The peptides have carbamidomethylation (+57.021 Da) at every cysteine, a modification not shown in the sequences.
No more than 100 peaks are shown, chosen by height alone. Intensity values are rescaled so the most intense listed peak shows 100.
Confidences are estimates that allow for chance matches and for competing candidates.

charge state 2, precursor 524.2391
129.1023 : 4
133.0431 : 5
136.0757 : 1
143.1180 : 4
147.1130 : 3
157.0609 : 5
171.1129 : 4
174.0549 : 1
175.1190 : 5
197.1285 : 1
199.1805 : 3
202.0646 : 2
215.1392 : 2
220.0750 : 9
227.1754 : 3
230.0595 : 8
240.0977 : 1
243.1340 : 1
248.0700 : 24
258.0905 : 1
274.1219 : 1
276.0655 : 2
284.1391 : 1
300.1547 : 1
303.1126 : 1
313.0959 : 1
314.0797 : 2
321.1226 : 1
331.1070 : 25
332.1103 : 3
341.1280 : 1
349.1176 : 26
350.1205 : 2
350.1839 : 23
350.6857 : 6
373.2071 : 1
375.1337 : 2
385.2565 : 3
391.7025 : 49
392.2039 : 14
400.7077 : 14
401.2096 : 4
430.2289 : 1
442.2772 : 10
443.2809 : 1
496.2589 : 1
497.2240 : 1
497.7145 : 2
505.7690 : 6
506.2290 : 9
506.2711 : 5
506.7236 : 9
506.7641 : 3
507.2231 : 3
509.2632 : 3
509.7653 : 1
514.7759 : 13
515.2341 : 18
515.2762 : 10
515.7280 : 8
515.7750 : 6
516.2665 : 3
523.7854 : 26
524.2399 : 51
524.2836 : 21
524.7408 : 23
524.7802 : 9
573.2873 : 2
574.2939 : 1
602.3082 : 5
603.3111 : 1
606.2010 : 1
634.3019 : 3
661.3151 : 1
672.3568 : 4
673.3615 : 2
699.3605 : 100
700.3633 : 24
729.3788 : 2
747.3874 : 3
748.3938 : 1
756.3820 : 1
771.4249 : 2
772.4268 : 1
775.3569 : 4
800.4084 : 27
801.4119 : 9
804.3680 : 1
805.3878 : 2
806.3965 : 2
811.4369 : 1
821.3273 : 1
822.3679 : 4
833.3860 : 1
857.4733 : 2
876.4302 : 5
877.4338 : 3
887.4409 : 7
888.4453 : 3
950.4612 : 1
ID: CSTPCGPLR
Conf.: secure, 99%
Formula: C41H70N14O14S2 | Monoisotopic mass: 1046.4637 Da | Error: -0.1 ppm | Backbone bonds with an ion: 7 of 8 | Measured neutral mass: 1046.464 Da | Order not fixed by the main ion series: P7-L8
Peak identities:
ion	m/z
a(1)	133.0431
y(1)	175.1190
a(2)	220.0750
b(2)-H2O	230.0595
b(2)	248.0700
int(PC)	258.0905
a(3)	321.1226
b(3)-H2O	331.1070
b(3)-H2O isotope	332.1103
b(3)	349.1176
b(3) isotope	350.1205
y(6)²⁺	350.1839
y(6)²⁺ isotope	350.6857
y(3)	385.2565
y(7)-H2O²⁺	391.7025
y(7)-H2O²⁺ isotope	392.2039
y(7)²⁺	400.7077
y(7)²⁺ isotope	401.2096
y(4)	442.2772
y(4) isotope	443.2809
prec-H2O²⁺	515.2341
prec-NH3²⁺	515.7280
prec²⁺	524.2399
prec²⁺ isotope	524.7408
y(5)	602.3082
y(5) isotope	603.3111
b(5)	606.2010
y(6)	699.3605
y(6) isotope	700.3633
y(7)	800.4084
y(7) isotope	801.4119
y(8)	887.4409
y(8) isotope	888.4453
Apparently also in the isolation window: AVEIEEQTK/2 at m/z 523.77, with y(1) 147.1130, b(2) 171.1129, b(3) 300.1547, y(5) 634.3019, y(6) 747.3874, y(7) 876.4302

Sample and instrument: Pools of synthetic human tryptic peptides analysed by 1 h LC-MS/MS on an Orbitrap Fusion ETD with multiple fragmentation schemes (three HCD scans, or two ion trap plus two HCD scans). Experimental condition: run type: standard. Precursors were fragmented using HCD. Material: synthetic peptides.